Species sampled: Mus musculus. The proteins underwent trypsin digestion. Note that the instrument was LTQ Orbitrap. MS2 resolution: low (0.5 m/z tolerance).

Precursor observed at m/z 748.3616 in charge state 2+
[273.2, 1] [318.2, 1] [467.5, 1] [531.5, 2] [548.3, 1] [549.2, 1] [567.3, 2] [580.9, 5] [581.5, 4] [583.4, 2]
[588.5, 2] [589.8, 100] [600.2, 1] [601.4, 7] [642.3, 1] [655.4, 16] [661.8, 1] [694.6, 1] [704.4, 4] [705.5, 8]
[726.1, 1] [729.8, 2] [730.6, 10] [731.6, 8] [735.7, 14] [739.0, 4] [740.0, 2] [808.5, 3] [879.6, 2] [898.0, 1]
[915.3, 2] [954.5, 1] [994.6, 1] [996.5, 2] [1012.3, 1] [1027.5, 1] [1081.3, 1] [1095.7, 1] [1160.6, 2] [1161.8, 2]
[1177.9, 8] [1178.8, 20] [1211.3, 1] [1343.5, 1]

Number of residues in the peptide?
14 amino acid residues.

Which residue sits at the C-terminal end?
Lysine, symbol K.

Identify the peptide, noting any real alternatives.
DAMPSDANLNSINK(+6)
Confidence: 99%

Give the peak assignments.
y_5 at 581.5, y_7 at 808.5, y_8 at 879.6, y_11 at 1178.8, y_11++ at 589.8, y_12++ at 655.4, b_9 at 915.3, y_11-H2O++ at 580.9

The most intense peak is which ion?
You are looking at y_11++ at m/z 589.8, which corresponds to the last 11 residues (PSDANLNSINK), charge 2+.

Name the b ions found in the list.
b9.

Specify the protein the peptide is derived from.
Protein phosphatase 3 catalytic subunit alpha (Ppp3ca, P63328), residues 488 to 501.